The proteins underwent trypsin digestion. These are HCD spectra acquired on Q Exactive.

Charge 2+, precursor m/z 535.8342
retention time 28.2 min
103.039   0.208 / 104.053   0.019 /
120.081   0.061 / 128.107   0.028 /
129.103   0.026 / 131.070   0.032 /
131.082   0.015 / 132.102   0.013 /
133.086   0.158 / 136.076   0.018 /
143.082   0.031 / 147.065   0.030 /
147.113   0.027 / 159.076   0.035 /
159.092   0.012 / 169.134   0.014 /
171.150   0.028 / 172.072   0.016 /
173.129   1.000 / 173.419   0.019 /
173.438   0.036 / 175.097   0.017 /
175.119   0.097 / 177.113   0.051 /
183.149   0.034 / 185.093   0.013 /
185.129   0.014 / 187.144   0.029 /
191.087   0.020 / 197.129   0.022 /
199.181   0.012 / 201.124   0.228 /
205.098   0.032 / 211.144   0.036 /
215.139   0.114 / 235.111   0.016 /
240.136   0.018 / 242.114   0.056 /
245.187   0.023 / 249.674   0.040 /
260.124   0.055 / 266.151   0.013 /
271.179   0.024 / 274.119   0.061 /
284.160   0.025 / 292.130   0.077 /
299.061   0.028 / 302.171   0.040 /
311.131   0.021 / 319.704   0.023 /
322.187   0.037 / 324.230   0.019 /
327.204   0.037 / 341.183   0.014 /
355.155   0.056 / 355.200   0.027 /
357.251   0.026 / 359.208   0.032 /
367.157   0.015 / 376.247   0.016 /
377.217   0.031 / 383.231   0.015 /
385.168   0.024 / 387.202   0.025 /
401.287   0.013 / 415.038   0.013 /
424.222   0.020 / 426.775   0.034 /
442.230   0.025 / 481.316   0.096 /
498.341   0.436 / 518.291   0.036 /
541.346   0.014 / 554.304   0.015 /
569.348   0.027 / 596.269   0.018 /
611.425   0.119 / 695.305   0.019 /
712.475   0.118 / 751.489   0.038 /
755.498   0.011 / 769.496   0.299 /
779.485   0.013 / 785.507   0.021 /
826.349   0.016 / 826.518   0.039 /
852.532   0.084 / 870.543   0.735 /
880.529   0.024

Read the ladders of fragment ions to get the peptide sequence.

The precursor's neutral mass is 1069.654 Da, given m/z 535.8342 and charge 2+.

Series: y; read from: C-terminus; start: water plus a proton (19.018):
y1 175.119: +156.101 = R
y3 401.287: +226.168 = a mass that would fit L/I + L/I
y4 498.341: +97.054 = P
y5 611.425: +113.084 = L/I
y6 712.475: +101.050 = T
y7 769.496: +57.021 = G
y8 870.543: +101.047 = T
Last y ion to whole peptide (MH+): 200.12 = a mass that would fit L/I + S, or T + V

With a proton (1.007) as the starting point, the b ladder from the N-terminus reads:
b2 201.124: +200.117 = a mass that would fit L/I + S, or T + V
b3 302.171: +101.047 = T

From these steps alone: <gap 200.117>TGTLP<gap 226.168>R. Any L could be I.

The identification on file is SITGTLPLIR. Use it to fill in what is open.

200.117: SI, 200.116 by calculation
226.168: LI, 226.168 by calculation
The whole peptide comes to 1069.650 Da, against 1069.654 measured.

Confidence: firm
Peak assignments:
173.129	a(2)
870.543	y(8)
498.341	y(4)
769.496	y(7)
201.124	b(2)
611.425	y(5)
712.475	y(6)
215.139	IT internal
175.119	y(1)
481.316	y(4)-NH3
852.532	y(8)-H2O
242.114	TGT-H2O internal
260.124	TGT internal
302.171	b(3)
751.489	y(7)-H2O
211.144	LP internal
159.076	TG internal
183.149	LP-CO internal
187.144	IT-CO internal
284.160	b(3)-H2O
442.230	b(5)-H2O
271.179	y(2)-NH3
197.129	IT-H2O internal
324.230	LPL internal
376.247	y(7)-H2O²⁺
131.082	TG-CO internal
341.183	b(4)-H2O
401.287	y(3)